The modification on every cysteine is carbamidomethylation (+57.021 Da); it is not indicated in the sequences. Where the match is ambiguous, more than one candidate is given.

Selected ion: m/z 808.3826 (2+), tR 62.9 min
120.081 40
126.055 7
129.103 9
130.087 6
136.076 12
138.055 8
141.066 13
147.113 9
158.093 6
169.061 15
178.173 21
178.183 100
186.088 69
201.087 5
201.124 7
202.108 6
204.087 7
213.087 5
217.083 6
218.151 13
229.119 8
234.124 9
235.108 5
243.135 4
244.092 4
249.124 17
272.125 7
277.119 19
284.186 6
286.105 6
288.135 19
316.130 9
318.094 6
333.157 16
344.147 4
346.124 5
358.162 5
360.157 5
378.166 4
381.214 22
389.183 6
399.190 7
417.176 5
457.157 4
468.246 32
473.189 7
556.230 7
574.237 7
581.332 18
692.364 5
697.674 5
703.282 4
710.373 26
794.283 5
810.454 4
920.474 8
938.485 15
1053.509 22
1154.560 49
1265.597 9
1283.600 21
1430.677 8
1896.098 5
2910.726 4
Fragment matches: y1 147.113, y2 218.151, y3 381.214, y4 468.246, y5 581.332, y6 710.373, y8 938.485, y9 1053.509, y10 1154.560, y11 1283.600, y12 1430.677, b2 186.088, b3 333.157, y1-H2O 129.103, y1-NH3 130.087, y2-NH3 201.124, y6-H2O 692.364, y8-H2O 920.474, y11-H2O 1265.597, b2-NH3 169.061, b3-NH3 316.130, a2 158.093, int(TD) 217.083, int(EV) 229.119, int(YA) 235.108, int(EL) 243.135, int(FE-CO) 249.124, int(FE) 277.119, int(DEV) 344.147, int(ETD) 346.124, int(EVE) 358.162, int(FET-H2O) 360.157, int(FET) 378.166, int(DEVE) 473.189, imm. F 120.081, imm. Y 136.076
First choice: ANFETDEVELSYAK
Confidence: 0.99
Modified residues: none
Formula: C71H106N16O27
Calculated monoisotopic mass: 1614.7413 Da
Cleavages seen: 11 of 13
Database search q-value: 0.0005
Taxon: Mus musculus
Measured neutral mass: 1614.751 Da

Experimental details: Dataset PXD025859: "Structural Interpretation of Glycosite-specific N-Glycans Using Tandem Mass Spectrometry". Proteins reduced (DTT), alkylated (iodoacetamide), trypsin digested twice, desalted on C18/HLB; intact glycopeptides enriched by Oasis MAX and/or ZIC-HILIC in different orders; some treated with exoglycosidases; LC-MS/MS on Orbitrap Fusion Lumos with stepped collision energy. Conditions of this sample: organism: Mus musculus; material: brain; treatment: fucosidase. The protease here was trypsin. Instrument: Orbitrap Fusion Lumos, HCD.